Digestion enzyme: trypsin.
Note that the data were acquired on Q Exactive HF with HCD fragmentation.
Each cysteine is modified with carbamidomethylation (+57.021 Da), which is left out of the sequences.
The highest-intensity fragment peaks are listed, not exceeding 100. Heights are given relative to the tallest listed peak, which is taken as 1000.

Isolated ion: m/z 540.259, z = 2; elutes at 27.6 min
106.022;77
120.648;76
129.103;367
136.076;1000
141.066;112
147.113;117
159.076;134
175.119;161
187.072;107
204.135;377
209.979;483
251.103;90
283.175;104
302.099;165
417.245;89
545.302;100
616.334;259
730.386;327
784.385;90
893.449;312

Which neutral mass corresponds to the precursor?
1078.503 Da; that is (m/z − 1.00728) times 2.

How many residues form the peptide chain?
The peptide is 10 residues long.

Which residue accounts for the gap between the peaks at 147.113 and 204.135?
A residue mass of 57.021, that of glycine (G), matches the observed gap of 57.022.

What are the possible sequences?
1. ADYNAQNVGK	very strong

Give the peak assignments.
y1-H2O = 129.103, Y immonium = 136.076, y1 = 147.113, a2 = 159.076, b2 = 187.072, y2 = 204.135, y4 = 417.245, y5 = 545.302, y7 = 730.386, y8 = 893.449